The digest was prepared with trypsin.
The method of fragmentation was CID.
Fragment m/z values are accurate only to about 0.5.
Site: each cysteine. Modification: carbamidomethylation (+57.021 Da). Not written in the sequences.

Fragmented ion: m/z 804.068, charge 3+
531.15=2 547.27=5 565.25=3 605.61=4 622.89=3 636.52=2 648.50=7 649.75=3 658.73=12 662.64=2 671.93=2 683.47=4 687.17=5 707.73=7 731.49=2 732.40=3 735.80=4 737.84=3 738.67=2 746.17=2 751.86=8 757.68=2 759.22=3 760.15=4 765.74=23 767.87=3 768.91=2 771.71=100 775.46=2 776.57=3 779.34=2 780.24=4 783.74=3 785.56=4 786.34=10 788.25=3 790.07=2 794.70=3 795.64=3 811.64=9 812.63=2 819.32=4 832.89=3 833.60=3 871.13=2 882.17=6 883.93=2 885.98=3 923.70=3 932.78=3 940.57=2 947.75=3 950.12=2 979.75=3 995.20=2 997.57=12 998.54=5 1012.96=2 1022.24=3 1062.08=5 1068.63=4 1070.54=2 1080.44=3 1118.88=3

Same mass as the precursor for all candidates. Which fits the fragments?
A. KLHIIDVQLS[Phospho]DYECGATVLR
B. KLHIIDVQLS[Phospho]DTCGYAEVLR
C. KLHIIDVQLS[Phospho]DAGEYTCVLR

Option C.

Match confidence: almost certain, 99%
Labelled peaks: y5+ (648.50), b12-H3PO4++ (658.73), b13-H3PO4++ (687.17), b14-H3PO4++ (751.86), precursor-H3PO4+++ (771.71), y6+ (811.64), y6+ isotope (812.63), y7+ (940.57), b8+ (947.75), y8+ (997.57), y8+ isotope (998.54), y9+ (1068.63)